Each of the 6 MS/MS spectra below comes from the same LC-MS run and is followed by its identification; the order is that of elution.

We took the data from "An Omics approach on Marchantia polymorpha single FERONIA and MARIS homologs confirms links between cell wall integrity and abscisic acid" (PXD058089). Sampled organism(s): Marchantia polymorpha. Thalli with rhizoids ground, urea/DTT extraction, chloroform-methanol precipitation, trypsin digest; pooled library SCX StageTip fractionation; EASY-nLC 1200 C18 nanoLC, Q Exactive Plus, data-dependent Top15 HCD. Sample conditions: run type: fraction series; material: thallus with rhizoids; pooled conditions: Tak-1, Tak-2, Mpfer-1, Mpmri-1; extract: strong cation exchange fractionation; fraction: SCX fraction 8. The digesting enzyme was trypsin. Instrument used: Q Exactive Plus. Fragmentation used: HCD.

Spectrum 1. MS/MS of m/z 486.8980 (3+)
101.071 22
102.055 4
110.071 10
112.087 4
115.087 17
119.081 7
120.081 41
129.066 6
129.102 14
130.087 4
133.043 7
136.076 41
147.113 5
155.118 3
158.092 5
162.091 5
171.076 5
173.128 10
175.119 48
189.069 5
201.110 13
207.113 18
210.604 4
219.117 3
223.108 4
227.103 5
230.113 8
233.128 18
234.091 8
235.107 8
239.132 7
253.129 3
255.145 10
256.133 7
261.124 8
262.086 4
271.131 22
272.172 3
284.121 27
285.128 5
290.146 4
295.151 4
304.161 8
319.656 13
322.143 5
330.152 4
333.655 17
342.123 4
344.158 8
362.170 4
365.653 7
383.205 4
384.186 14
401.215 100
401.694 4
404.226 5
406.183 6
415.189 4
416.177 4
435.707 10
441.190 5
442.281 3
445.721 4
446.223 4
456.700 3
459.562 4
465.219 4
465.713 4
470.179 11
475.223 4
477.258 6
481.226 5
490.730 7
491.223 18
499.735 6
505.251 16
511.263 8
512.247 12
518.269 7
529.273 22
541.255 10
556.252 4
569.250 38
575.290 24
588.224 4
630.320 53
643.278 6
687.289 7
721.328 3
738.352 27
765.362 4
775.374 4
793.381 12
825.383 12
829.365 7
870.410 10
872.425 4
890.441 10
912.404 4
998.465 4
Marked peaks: 175.119 is y1 +R; 304.161 is y2 +E; 401.215 is y3 +P; 201.110 is y3²⁺; 529.273 is y4 +Q; 630.320 is y5 +T; 793.381 is y6 +Y; 890.441 is y7 +P; 445.721 is y7²⁺; 129.066 is b2 +GA; 470.179 is b5 +GHM(+15.99); 569.250 is b6 +V; 285.128 is b6²⁺; 333.655 is b7²⁺ +P; 829.365 is b8 +Y; 415.189 is b8²⁺; 465.713 is b9²⁺ +T; 383.205 is y3-H2O; 384.186 is y3-NH3; 511.263 is y4-H2O; 512.247 is y4-NH3; 256.133 is y4-H2O²⁺; 775.374 is y6-H2O; 872.425 is y7-H2O; 505.251 is b6-CH4SO; 765.362 is b8-CH4SO; 406.183 is b8-H2O²⁺; 912.404 is b9-H2O; 101.071 is a2; 158.092 is a3; 541.255 is a6; 481.226 is prec-NH3³⁺; 227.103 is int(PE); 230.113 is int(TQ); 233.128 is int(PY-CO); 261.124 is int(PY); 342.123 is int(GHM(+15.99)); 344.158 is int(PYT-H2O); 362.170 is int(PYT); 441.190 is int(GHM(+15.99)V); 102.055 is imm. E; 110.071 is imm. H; 112.087 is imm. R-NH3; 136.076 is imm. Y; 446.223 is y7²⁺ M+1
Sequence: GAGHM(+15.99)VPYTQPER
Assignment confidence: very high
Error: +0.0 ppm; Bond coverage: 9 of 12; Order taken from the database: G1-A2, G3-M5

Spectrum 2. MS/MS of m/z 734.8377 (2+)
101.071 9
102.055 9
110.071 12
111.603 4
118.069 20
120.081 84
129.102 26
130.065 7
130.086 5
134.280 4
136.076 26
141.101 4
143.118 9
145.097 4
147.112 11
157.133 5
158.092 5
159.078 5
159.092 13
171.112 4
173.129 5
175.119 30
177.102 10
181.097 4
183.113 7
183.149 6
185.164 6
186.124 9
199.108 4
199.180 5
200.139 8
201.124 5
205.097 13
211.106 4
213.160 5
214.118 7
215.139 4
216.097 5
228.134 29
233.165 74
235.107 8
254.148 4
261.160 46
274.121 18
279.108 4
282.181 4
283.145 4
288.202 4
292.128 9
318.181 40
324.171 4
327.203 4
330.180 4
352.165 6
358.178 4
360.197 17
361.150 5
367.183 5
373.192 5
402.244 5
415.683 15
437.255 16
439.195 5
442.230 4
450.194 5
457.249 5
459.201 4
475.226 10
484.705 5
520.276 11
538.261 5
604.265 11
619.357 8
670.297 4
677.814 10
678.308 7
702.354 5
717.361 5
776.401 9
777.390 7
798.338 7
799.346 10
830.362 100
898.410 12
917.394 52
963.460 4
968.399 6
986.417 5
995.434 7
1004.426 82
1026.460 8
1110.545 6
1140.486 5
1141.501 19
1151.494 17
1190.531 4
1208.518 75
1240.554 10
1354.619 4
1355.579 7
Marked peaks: 175.119 is y1 +R; 360.197 is y3 +NA; 475.226 is y4 +D; 604.265 is y5 +E; 830.362 is y7 +PE; 415.683 is y7²⁺; 917.394 is y8 +S; 459.201 is y8²⁺; 1004.426 is y9 +S; 1151.494 is y10 +F; 1208.518 is y11 +G; 1355.579 is y12 +F; 261.160 is b2 +LF; 318.181 is b3 +G; 158.092 is y1-NH3; 450.194 is y8-H2O²⁺; 986.417 is y9-H2O; 233.165 is a2; 177.102 is int(FG-CO); 205.097 is int(FG); 235.107 is int(FS); 292.128 is int(GFS); 352.165 is int(FGF); 439.195 is int(FGFS); 102.055 is imm. E; 120.081 is imm. F
Sequence: LFGFSSPEEDNAR
Assignment confidence: very high
Error: -1.5 ppm; Bond coverage: 10 of 12; Order taken from the database: P7-E8, N11-A12

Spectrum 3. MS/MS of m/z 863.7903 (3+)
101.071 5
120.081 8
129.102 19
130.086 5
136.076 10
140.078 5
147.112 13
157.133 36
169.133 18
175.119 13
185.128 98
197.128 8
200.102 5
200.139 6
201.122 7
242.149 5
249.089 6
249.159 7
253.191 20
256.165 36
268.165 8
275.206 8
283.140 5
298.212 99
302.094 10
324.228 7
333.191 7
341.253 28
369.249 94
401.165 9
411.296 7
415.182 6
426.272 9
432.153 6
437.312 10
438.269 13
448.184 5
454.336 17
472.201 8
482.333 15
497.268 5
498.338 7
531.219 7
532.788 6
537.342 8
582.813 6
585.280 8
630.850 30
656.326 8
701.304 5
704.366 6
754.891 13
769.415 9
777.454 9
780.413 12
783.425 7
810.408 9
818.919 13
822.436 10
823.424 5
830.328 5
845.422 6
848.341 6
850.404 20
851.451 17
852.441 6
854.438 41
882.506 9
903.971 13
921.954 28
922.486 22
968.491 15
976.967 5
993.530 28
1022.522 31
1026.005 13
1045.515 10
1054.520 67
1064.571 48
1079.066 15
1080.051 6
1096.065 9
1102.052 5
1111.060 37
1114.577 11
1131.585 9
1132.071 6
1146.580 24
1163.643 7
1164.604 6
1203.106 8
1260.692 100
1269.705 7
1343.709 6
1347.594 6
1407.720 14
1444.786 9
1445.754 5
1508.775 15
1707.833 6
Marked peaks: 147.112 is y1 +K; 275.206 is y2 +K; 438.269 is y3 +Y; 537.342 is y4 +V; 780.413 is y6 +NE; 851.451 is y7 +A; 922.486 is y8 +A; 993.530 is y9 +A; 497.268 is y9²⁺; 1064.571 is y10 +A; 532.788 is y10²⁺; 1163.643 is y11 +V; 1260.692 is y12 +P; 630.850 is y12²⁺; 1407.720 is y13 +M(+15.99); 704.366 is y13²⁺; 1508.775 is y14 +T; 754.891 is y14²⁺; 818.919 is y15²⁺ +Q; 854.438 is y16²⁺ +A; 903.971 is y17²⁺ +V; 968.491 is y18²⁺ +E; 1026.005 is y19²⁺ +D; 1054.520 is y20²⁺ +G; 1111.060 is y21²⁺ +L; 1146.580 is y22²⁺ +A; 1203.106 is y23²⁺ +L; 185.128 is b2 +LA; 298.212 is b3 +L; 369.249 is b4 +A; 482.333 is b5 +L; 783.425 is b8 +GDE; 129.102 is y1-H2O; 130.086 is y1-NH3; 810.408 is y15-NH3²⁺; 822.436 is y16-CH4SO²⁺; 845.422 is y16-H2O²⁺; 1022.522 is y20-CH4SO²⁺; 1045.515 is y20-H2O²⁺; 1079.066 is y21-CH4SO²⁺; 1102.052 is y21-H2O²⁺; 1114.577 is y22-CH4SO²⁺; 157.133 is a2; 341.253 is a4; 454.336 is a5; 169.133 is int(PV-CO); 197.128 is int(PV); 200.102 is int(AQ); 242.149 is int(ALG); 249.089 is int(TM(+15.99)); 256.165 is int(ALA); 268.165 is int(PVA); 401.165 is int(GDEV); 415.182 is int(LGDE); 448.184 is int(AQTM(+15.99)); 101.071 is imm. Q; 136.076 is imm. Y
Sequence: LALALGDEVAQTM(+15.99)PVAAAANEVYKK
Assignment confidence: very high
Error: -1.1 ppm; Bond coverage: 22 of 24; Order taken from the database: L1-A2, N20-E21

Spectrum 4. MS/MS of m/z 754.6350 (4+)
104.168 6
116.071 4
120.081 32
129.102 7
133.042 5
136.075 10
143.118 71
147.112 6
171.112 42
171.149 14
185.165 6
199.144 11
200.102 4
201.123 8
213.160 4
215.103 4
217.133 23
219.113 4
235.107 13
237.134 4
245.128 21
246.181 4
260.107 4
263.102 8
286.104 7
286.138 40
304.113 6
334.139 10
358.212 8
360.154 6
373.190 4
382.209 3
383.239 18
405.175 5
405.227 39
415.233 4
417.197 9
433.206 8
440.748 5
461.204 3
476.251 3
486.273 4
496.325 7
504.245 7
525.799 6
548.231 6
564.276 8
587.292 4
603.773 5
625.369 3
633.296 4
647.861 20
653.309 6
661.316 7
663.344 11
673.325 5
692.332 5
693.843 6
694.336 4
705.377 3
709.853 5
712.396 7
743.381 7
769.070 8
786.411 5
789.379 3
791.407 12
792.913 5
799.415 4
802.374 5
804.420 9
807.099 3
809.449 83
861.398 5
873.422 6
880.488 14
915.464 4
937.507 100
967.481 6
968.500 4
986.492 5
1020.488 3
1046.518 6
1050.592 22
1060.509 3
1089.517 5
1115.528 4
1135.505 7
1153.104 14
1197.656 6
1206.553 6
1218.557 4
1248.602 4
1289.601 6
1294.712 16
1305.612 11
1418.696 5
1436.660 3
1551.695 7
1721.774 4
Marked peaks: 147.112 is y1 +K; 246.181 is y2 +V; 383.239 is y3 +H; 496.325 is y4 +I; 625.369 is y5 +E; 712.396 is y6 +S; 809.449 is y7 +P; 405.227 is y7²⁺; 880.488 is y8 +A; 440.748 is y8²⁺; 937.507 is y9 +G; 1050.592 is y10 +I; 525.799 is y10²⁺; 1197.656 is y11 +F; 1294.712 is y12 +P; 647.861 is y12²⁺; 705.377 is y13²⁺ +D; 799.415 is y15²⁺ +ST; 171.112 is b2 +AV; 286.138 is b3 +D; 433.206 is b4 +F; 504.245 is b5 +A; 1046.518 is b10; 1206.553 is b11 +C(+57.02); 603.773 is b11²⁺; 1305.612 is b12 +V; 653.309 is b12²⁺; 1418.696 is b13 +I; 709.853 is b13²⁺; 861.398 is b16²⁺ +STD; 129.102 is y1-H2O; 143.118 is a2; 476.251 is a5; 185.165 is int(VI-CO); 201.123 is int(IS); 213.160 is int(VI); 215.103 is int(VD); 217.133 is int(PF-CO); 219.113 is int(FA); 235.107 is int(DF-CO); 237.134 is int(HV); 245.128 is int(PF); 260.107 is int(C(+57.02)V); 263.102 is int(DF); 286.104 is int(STD-H2O); 304.113 is int(STD); 334.139 is int(DFA); 358.212 is int(PFI); 360.154 is int(DPF); 373.190 is int(LC(+57.02)V); 405.175 is int(FAEG); 415.233 is int(PFIG); 417.197 is int(ISTD); 461.204 is int(TDPF); 486.273 is int(LC(+57.02)VI); 564.276 is int(PSEIH); 663.344 is int(PSEIHV); 120.081 is imm. F; 133.042 is imm. C(cam)
Sequence: AVDFAEGDKLC(+57.02)VISTDPFIGAPSEIHVK
Assignment confidence: very high
Error: +1.6 ppm; Bond coverage: 21 of 27; Order taken from the database: A1-V2, E6-L10, S14-T15

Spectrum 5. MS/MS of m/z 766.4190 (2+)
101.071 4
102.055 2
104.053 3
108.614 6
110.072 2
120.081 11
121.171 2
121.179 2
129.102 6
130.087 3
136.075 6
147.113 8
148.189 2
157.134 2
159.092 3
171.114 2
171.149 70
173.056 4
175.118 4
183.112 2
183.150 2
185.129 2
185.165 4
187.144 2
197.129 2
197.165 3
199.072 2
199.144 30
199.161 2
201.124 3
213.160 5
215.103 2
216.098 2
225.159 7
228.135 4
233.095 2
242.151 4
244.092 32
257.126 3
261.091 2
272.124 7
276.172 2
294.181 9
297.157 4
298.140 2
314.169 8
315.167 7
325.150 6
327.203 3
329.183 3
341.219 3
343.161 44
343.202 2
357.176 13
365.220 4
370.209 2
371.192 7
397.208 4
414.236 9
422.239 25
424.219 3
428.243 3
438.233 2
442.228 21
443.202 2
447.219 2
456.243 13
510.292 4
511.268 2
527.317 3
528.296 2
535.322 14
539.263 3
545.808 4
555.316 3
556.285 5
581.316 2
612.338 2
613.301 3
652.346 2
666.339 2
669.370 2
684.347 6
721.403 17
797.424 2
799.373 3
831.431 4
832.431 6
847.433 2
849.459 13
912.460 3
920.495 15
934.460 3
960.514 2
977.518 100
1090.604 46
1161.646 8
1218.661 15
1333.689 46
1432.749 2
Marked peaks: 147.113 is y1 +K; 294.181 is y2 +F; 365.220 is y3 +A; 422.239 is y4 +G; 535.322 is y5 +L; 721.403 is y6 +W; 849.459 is y7 +Q; 920.495 is y8 +A; 977.518 is y9 +G; 1090.604 is y10 +I; 545.808 is y10²⁺; 1161.646 is y11 +A; 581.316 is y11²⁺; 1218.661 is y12 +G; 1333.689 is y13 +D; 1432.749 is y14 +V; 199.144 is b2 +VV; 314.169 is b3 +D; 371.192 is b4 +G; 442.228 is b5 +A; 555.316 is b6 +I; 612.338 is b7 +G; 129.102 is y1-H2O; 130.087 is y1-NH3; 276.172 is y2-H2O; 832.431 is y7-NH3; 424.219 is b5-H2O; 171.149 is a2; 414.236 is a5; 527.317 is a6; 157.134 is int(AI-CO); 171.114 is int(IG); 173.056 is int(DG); 185.129 is int(AI); 215.103 is int(VD); 242.151 is int(GAI); 244.092 is int(DGA); 257.126 is int(GAQ); 272.124 is int(VDG); 343.161 is int(VDGA); 357.176 is int(DGAI); 370.209 is int(IGAQ); 443.202 is int(GAQW); 101.071 is imm. Q; 120.081 is imm. F; 159.092 is imm. W
Sequence: VVDGAIGAQWLGAFK
Assignment confidence: very high
Error: +2.6 ppm; Bond coverage: 14 of 14; Order taken from the database: none

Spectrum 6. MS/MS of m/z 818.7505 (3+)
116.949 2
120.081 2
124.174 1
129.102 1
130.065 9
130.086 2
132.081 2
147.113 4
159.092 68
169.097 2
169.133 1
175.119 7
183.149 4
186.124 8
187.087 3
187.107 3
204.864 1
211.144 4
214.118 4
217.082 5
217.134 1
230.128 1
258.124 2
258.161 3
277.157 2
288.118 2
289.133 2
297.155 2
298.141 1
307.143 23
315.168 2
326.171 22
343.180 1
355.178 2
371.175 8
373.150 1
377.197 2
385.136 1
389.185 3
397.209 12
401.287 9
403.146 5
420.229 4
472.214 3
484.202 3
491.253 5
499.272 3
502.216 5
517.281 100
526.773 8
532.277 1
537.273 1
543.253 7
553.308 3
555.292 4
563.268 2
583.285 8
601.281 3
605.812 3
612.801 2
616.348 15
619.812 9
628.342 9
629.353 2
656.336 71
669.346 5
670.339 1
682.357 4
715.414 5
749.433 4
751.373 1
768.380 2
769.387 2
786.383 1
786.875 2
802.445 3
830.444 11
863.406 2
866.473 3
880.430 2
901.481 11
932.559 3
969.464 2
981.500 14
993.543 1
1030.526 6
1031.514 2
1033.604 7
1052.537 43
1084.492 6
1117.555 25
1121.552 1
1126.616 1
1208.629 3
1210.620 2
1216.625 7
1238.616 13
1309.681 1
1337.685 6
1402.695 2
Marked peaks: 147.113 is y1 +K; 307.143 is y2 +C(+57.02); 420.229 is y3 +L; 517.281 is y4 +P; 616.348 is y5 +V; 715.414 is y6 +V; 830.444 is y7 +D; 901.481 is y8 +A; 1030.526 is y9 +E; 1117.555 is y10 +S; 1216.625 is y11 +V; 1402.695 is y12 +W; 472.214 is b4; 543.253 is b5 +A; 656.336 is b6 +I; 377.197 is b7²⁺ +P; 866.473 is b8 +L; 981.500 is b9 +D; 491.253 is b9²⁺; 1052.537 is b10 +A; 526.773 is b10²⁺; 1238.616 is b11 +W; 619.812 is b11²⁺; 1337.685 is b12 +V; 669.346 is b12²⁺; 129.102 is y1-H2O; 130.086 is y1-NH3; 289.133 is y2-H2O; 499.272 is y4-H2O; 768.380 is b14-H2O²⁺; 628.342 is a6; 1210.620 is a11; 169.097 is int(VS-H2O); 183.149 is int(IP-CO); 187.107 is int(VS); 211.144 is int(IP); 217.082 is int(SE); 230.128 is int(AW-CO); 258.124 is int(AW); 288.118 is int(SEA); 326.171 is int(PLD); 371.175 is int(PLC(+57.02)); 373.150 is int(DAW); 397.209 is int(PLDA); 403.146 is int(SEAD); 583.285 is int(PLDAW); 682.357 is int(PLDAWV); 159.092 is imm. W
Sequence: RDAEAIPLDAWVSEADVVPLC(+57.02)K
Assignment confidence: very high
Error: +1.5 ppm; Bond coverage: 18 of 21; Order taken from the database: R1-E4